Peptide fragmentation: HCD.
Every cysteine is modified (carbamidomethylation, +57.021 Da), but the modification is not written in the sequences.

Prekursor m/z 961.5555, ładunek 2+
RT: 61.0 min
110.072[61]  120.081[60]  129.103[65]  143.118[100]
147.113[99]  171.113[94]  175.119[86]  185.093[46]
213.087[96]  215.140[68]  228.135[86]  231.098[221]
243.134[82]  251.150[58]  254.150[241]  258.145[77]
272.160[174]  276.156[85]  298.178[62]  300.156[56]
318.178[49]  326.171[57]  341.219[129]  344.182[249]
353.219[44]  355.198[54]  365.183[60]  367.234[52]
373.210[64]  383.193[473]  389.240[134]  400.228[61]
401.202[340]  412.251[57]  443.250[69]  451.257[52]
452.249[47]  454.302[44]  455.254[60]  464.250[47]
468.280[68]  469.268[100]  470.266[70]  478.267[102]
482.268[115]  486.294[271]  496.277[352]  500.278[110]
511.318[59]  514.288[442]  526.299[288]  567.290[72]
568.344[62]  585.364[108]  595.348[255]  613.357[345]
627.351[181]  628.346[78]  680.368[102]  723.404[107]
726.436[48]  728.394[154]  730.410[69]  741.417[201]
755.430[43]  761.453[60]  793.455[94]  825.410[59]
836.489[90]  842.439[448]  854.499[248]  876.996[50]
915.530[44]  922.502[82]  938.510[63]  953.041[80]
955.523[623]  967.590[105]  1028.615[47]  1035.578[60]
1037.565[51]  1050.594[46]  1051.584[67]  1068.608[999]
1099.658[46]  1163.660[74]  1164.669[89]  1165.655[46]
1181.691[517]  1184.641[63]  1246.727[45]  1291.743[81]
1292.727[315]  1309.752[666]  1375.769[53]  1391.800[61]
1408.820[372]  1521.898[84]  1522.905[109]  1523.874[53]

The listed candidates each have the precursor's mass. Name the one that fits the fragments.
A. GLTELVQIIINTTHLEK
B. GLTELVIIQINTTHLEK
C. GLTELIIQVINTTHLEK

A, peptide GLTELVQIIINTTHLEK. The counts of b and y ions that match are 23 for A, 20 for B and 17 for C.

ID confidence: 99%
Peaks accounted for: {"147.11": "y1", "276.16": "y2", "389.24": "y3", "526.30": "y4", "627.35": "y5", "728.39": "y6", "842.44": "y7", "955.52": "y8", "478.27": "y8++", "1068.61": "y9", "1181.69": "y10", "1309.75": "y11", "1408.82": "y12", "1521.90": "y13", "761.45": "y13++", "171.11": "b2", "272.16": "b3", "401.20": "b4", "514.29": "b5", "613.36": "b6", "741.42": "b7", "854.50": "b8", "967.59": "b9", "129.10": "y1-H2O", "258.15": "y2-H2O", "825.41": "y7-NH3", "1050.59": "y9-H2O", "1051.58": "y9-NH3", "1164.67": "y10-NH3", "1291.74": "y11-H2O", "1292.73": "y11-NH3", "1391.80": "y12-NH3", "254.15": "b3-H2O", "383.19": "b4-H2O", "496.28": "b5-H2O", "595.35": "b6-H2O", "723.40": "b7-H2O", "836.49": "b8-H2O", "143.12": "a2", "373.21": "a4", "486.29": "a5", "585.36": "a6", "953.04": "prec-NH3++", "213.09": "int(TE-H2O)", "215.14": "int(LT)", "228.14": "int(VQ)", "231.10": "int(TE)", "243.13": "int(EL)", "251.15": "int(HL)", "326.17": "int(LTE-H2O)", "341.22": "int(LVQ)", "344.18": "int(LTE)", "443.25": "int(TELV)", "454.30": "int(LVQI)", "110.07": "imm H", "1522.91": "y13 isotope"}